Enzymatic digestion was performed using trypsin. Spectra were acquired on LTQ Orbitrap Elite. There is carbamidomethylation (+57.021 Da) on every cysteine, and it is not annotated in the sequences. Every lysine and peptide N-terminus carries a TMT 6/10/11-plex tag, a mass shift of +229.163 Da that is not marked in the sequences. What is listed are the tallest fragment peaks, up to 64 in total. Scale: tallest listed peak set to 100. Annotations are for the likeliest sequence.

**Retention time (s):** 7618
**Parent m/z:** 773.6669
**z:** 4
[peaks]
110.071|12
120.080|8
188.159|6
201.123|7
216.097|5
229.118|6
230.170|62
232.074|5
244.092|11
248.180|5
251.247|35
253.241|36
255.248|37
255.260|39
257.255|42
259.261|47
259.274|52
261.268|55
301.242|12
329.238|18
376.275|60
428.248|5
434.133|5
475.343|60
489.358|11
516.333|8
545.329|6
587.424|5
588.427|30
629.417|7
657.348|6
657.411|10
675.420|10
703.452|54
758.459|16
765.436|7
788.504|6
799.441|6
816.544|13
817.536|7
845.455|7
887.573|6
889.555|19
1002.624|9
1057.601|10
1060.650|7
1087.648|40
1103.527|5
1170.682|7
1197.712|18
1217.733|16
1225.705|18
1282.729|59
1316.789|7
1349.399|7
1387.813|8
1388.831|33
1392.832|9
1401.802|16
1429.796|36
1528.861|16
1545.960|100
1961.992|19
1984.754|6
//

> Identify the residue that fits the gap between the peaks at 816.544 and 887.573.
Observed 71.029, residue mass 71.037, matched to alanine (A).

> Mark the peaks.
[(110.071, "Imm-H"), (120.080, "Imm-F"), (230.170, "intact tag"), (376.275, "y1"), (428.248, "b7^3+"), (434.133, "internal CASD"), (475.343, "y2"), (587.424, "b1"), (588.427, "y3"), (703.452, "y4"), (816.544, "y5"), (887.573, "y6"), (1197.712, "a6"), (1225.705, "b6"), (1282.729, "b7"), (1401.802, "a8"), (1429.796, "b8"), (1528.861, "b9"), (1961.992, "b13")]

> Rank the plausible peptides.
{"KVLECHGFVCASDQDALDIVK": "confident"}

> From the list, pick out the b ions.
b1, b6, b7, b8, b9 and b13.

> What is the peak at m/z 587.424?
The peak at m/z 587.424 is the ion b1, which here means the first residue (K), charge 1+.

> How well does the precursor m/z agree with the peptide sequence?
Expected m/z 773.6685; deviation -2.1 ppm.